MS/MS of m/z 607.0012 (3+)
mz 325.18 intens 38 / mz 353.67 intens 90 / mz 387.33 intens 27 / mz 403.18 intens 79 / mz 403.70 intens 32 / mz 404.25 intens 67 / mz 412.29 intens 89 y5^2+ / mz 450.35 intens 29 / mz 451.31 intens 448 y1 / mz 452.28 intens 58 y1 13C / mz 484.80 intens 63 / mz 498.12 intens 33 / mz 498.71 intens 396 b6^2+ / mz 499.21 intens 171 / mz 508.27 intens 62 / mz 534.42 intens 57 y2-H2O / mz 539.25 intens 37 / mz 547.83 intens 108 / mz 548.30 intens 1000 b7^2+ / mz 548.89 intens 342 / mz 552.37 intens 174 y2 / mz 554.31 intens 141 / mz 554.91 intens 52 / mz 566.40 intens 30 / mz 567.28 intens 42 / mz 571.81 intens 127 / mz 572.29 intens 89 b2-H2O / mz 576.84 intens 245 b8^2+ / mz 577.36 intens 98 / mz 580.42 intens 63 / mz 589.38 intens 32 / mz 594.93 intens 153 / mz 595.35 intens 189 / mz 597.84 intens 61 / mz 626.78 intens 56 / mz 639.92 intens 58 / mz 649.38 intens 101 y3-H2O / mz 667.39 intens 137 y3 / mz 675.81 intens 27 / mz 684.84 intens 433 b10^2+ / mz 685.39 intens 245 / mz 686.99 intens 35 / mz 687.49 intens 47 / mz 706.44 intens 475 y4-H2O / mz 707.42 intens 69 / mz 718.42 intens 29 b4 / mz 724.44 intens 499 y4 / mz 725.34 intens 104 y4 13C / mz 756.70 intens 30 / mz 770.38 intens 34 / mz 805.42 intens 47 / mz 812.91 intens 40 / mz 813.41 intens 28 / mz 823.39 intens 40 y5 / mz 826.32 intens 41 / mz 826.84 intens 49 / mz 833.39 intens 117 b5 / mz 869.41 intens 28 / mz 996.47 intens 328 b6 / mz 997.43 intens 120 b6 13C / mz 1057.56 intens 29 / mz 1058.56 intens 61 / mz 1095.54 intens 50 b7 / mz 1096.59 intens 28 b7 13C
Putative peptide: (tmtpro)-VWGADYVGDTK(tmtpro) (confidence 99%)
Modifications: a TMTpro tag on the N-terminus and a TMTpro tag on K11
Monoisotopic mass: 1817.9809 Da
Precursor error: +0.5 ppm
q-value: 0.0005
Observed mass: 1817.982 Da

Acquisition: In terms of species, the sample is from Streptomyces formicae. The sample: material: whole-cell biomass; medium: SFM agar; time: 5 days growth. Digestion was done with trypsin. Mass spectrometer: Orbitrap Eclipse. Fragmentation method: CID. Expect fragment mass errors of up to 0.5 m/z.